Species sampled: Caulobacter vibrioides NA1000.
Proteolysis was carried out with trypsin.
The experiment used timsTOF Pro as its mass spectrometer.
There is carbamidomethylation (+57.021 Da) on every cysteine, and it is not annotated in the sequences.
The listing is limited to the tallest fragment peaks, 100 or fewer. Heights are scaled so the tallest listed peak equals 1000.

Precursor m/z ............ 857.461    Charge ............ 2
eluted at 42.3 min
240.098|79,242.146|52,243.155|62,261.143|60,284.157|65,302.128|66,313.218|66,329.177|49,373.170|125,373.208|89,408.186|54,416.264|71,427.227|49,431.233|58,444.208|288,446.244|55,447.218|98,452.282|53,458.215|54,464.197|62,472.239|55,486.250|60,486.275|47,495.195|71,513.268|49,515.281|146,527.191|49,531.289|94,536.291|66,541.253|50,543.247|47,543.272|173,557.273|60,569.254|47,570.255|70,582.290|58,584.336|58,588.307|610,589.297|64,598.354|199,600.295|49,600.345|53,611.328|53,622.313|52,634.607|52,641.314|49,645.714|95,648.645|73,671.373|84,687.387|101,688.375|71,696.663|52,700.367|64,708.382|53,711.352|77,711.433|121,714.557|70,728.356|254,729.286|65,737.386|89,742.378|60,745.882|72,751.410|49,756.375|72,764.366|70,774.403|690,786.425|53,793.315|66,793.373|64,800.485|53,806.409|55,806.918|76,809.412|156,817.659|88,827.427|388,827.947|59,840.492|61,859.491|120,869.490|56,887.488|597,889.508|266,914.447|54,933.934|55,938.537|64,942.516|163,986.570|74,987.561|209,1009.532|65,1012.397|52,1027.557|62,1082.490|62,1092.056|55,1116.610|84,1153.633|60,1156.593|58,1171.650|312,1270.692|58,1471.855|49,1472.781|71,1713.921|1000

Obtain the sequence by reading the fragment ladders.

With m/z 857.461 and charge 2+, the precursor has a neutral mass of 1712.907 Da.

With water plus a proton (19.018) as the starting point, the y ladder from the C-terminus reads:
y 416.264: +397.246 = a stretch that the mass alone does not identify
y 531.289: +115.025 = D
y 588.307: +57.018 = G
y 687.387: +99.080 = V
y 774.403: +87.016 = S
y 887.488: +113.085 = L/I
y 986.570: +99.082 = V
y 1171.650: +185.080 = a mass that would fit A + N, or G + Q
y 1472.781: +301.131 = a stretch that the mass alone does not identify
MH+ - last y ion: 241.13 = a mass that would fit L/I + Q

Series: b; read from: N-terminus; start: a proton (1.007):
b 242.146: +241.139 = a mass that would fit L/I + Q
b 329.177: +87.031 = S
b 444.208: +115.031 = D
b 543.272: +99.064 = V
b 600.295: +57.023 = G
b 728.356: +128.061 = Q
b 827.427: +99.071 = V
b 1027.557: +200.130 = a mass that would fit L/I + S, or T + V

Result: (241.139 Da)SDVGQVLSVGD(397.246 Da), incomplete where a mass is shown. L = Leu or Ile.

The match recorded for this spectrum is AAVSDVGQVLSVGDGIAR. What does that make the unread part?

241.139 Da is AAV, whose residues add up to 241.143.
397.246 Da is GIAR, whose residues add up to 397.244.
Total: 1712.906 Da calculated, 1712.907 Da from the precursor.

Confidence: confident, 99%
Marked peaks:
242.146 → b3
329.177 → b4
373.170 → internal AVSD
416.264 → y4
444.208 → b5
513.268 → y5-H2O
515.281 → a6
531.289 → y5
543.272 → b6
582.290 → b7-H2O
588.307 → y6
600.295 → b7
687.387 → y7
728.356 → b8
774.403 → y8
786.425 → y16(2+)
809.412 → b9-H2O
827.427 → b9
869.490 → y9-H2O
887.488 → y9
986.570 → y10
1009.532 → b11-H2O
1027.557 → b11
1153.633 → y12-H2O
1171.650 → y12
1270.692 → y13
1472.781 → y15
1713.921 → p